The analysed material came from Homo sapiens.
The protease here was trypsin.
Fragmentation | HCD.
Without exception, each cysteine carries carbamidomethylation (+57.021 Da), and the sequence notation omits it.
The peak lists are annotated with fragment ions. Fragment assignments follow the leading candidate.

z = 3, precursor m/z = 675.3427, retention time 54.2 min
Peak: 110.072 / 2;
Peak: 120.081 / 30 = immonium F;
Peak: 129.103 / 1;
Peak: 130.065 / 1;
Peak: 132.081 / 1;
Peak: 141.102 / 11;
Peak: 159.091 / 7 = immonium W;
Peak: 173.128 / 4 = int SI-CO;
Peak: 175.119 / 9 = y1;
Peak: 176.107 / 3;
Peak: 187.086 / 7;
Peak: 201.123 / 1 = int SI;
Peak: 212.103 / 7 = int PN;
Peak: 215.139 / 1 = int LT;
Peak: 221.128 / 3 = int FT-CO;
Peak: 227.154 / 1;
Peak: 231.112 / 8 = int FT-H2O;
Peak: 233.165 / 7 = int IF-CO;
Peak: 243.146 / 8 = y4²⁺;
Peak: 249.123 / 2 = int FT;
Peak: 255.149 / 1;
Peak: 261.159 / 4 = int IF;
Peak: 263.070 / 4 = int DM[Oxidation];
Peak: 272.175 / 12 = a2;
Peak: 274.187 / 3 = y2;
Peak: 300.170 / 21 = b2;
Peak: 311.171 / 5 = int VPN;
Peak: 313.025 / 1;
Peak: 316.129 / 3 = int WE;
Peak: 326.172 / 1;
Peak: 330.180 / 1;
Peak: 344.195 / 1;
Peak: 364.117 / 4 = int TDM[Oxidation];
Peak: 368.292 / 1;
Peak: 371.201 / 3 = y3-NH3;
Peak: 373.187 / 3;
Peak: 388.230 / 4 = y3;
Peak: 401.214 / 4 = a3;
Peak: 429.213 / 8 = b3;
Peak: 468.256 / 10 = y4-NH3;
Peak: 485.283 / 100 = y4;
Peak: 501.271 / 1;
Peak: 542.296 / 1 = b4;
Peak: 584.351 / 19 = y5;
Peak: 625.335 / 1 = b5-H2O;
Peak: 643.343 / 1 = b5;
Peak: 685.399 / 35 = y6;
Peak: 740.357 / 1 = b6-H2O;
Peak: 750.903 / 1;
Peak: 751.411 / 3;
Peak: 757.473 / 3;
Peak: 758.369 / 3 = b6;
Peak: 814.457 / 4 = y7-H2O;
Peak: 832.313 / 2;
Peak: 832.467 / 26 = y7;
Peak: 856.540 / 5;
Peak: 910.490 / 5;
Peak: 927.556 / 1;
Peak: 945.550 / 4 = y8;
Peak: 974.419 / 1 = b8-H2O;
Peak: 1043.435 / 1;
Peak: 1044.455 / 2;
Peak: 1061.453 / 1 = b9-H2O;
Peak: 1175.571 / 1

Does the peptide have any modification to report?
Yes. Modification list: oxidation on M7.

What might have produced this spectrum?
LWELTDM[Oxidation]SSIFTVPNVR, 99%

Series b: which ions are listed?
b2, b3, b4, b5 and b6.